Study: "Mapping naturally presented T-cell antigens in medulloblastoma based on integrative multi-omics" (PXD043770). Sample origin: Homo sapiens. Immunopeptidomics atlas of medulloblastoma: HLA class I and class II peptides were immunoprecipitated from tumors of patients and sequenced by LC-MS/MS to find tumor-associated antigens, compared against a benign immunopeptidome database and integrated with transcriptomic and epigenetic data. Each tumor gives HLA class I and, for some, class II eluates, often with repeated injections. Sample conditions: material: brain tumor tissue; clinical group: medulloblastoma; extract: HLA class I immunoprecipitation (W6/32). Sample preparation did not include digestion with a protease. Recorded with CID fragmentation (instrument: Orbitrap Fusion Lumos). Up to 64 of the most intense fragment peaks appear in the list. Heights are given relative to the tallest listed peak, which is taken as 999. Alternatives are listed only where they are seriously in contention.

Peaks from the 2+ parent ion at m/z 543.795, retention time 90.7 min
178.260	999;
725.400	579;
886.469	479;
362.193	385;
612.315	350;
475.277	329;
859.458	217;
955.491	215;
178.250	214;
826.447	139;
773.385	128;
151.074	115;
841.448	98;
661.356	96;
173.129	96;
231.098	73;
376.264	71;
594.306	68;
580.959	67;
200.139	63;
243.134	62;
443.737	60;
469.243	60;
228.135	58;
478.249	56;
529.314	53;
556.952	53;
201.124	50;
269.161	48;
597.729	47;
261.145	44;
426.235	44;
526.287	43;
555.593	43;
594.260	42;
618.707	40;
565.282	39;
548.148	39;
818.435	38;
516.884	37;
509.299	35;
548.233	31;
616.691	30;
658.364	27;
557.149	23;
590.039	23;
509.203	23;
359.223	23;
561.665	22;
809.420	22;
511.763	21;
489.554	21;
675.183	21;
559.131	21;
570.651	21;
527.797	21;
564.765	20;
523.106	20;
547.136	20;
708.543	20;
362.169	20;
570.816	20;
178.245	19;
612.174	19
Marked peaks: 200.139 is a2+, 228.135 is b2+, 231.098 is TE internal, 243.134 is y2-H2O+, 261.145 is y2+, 362.193 is y3+, 426.235 is b4+, 475.277 is y4+, 594.306 is b5-H2O+, 612.315 is b5+, 661.356 is y5+, 725.400 is b6+, 809.420 is b7-NH3+, 826.447 is b7+, 841.448 is y7-H2O+, 859.458 is y7+, 955.491 is b8+
Possible sequences:
- NIPTWLTEL: 99%
Molecular formula: C51H79N11O15
Matched intensity: 45%
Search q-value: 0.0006
Residues the ladder does not order: N1-I2, P3-T4
Likely also present: SIIDEFLHI/2 at m/z 543.80, with 201.124 is b2+, 269.161 is y2+, 529.314 is y4+, 773.385 is y6+, 818.435 is b7+, 886.469 is y7+